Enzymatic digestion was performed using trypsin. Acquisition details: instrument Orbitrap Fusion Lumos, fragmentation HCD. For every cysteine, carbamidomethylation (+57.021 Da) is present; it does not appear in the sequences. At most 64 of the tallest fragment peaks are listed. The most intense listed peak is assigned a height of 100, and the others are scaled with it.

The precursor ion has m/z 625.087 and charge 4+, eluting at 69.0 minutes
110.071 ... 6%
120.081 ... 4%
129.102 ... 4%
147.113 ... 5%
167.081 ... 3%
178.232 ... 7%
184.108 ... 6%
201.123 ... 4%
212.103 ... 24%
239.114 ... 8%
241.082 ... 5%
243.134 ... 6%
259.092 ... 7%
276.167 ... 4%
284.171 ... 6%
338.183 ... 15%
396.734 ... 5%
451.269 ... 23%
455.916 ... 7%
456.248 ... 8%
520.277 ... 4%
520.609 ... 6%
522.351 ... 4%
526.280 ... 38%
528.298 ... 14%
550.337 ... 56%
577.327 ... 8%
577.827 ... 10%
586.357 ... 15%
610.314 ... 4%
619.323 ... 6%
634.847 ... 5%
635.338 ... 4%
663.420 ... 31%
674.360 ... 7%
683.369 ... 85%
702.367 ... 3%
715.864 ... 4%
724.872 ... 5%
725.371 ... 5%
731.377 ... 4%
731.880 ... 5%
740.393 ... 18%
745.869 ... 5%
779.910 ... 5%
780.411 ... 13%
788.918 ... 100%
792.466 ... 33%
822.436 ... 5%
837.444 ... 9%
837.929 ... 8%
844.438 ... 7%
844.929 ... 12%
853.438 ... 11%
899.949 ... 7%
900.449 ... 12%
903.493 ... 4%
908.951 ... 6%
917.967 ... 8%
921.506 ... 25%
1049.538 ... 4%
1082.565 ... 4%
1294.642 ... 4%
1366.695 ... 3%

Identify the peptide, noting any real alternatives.
THVLVLEEPNPDVLRQEPFHK
Assignment confidence: confident

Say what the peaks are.
147.113 is y1; 284.171 is y2; 528.298 is y4; 577.327 is y9^2+; 634.847 is y10^2+; 683.369 is y11^2+; 455.916 is y11^3+; 740.393 is y12^2+; 788.918 is y13^2+; 526.280 is y13^3+; 853.438 is y14^2+; 917.967 is y15^2+; 239.114 is b2; 338.183 is b3; 451.269 is b4; 550.337 is b5; 663.420 is b6; 792.466 is b7; 396.734 is b7^2+; 921.506 is b8; 129.102 is y1-18; 674.360 is y11-18^2+; 731.377 is y12-18^2+; 731.880 is y12-17^2+; 779.910 is y13-18^2+; 780.411 is y13-17^2+; 844.438 is y14-18^2+; 844.929 is y14-17^2+; 908.951 is y15-18^2+; 903.493 is b8-18; 184.108 is int. PN-28; 212.103 is int. PN; 241.082 is int. EE-18; 243.134 is int. LE; 259.092 is int. EE; 110.071 is Imm-H; 120.081 is Imm-F; 456.248 is y11^3+ 13C; 577.827 is y9^2+ 13C

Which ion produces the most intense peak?
m/z 788.918, ion y13^2+, the last 13 residues (PNPDVLRQEPFHK), charge 2+.

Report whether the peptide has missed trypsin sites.
No cut occurred after R15, so the count is 1.

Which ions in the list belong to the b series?
b2, b3, b4, b5, b6, b7 and b8.